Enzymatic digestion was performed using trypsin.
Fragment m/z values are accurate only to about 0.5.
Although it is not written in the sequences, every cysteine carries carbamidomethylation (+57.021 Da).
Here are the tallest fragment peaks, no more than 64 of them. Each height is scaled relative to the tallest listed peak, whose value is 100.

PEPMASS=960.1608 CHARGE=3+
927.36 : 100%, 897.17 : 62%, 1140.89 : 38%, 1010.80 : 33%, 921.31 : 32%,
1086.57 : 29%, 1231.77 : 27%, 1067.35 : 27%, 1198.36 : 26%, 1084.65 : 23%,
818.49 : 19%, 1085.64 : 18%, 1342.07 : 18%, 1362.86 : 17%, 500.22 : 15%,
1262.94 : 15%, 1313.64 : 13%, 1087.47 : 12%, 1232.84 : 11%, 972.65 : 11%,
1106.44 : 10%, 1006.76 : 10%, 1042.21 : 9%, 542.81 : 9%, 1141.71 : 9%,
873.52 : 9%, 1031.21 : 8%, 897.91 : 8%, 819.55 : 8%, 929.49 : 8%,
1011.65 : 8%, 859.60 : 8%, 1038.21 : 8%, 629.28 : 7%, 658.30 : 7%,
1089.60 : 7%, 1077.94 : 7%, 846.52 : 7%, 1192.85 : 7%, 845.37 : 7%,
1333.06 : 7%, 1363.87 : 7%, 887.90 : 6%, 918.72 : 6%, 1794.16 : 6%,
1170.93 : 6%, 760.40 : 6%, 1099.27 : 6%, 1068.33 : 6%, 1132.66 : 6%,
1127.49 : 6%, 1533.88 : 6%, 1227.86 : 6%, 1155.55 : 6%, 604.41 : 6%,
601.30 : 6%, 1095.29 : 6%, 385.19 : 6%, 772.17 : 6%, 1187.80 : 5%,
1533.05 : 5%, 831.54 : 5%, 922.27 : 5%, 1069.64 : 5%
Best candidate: VPGTEDFLINPFGLM(ox)FHEITASSLVK
Conf.: 98%
Could also be: none
Mods: oxidation on M15
Formula: C133H204N30O39S
Intensity explained: 68%
Measured neutral mass: 2877.461 Da
Assigned peaks:
y_10++: 542.81
y_6: 604.41
y_8: 818.49
y_8 iso1: 819.55
a_8: 831.54
b_8: 859.60
y_16++: 897.17
b_16++: 897.91
y_25-H2O+++: 921.31
y_25+++: 927.36
y_9-H2O: 929.49
b_9: 972.65
y_18++: 1010.80
b_18++: 1031.21
y_19++: 1067.35
b_10-NH3: 1069.64
y_10: 1084.65
y_10 iso1: 1085.64
b_10: 1086.57
b_10 iso1: 1087.47
y_20++: 1140.89
y_21++: 1198.36
y_11: 1231.77
y_11 iso1: 1232.84
y_22++: 1262.94
b_12-NH3 or y_23++: 1313.64
y_24++: 1342.07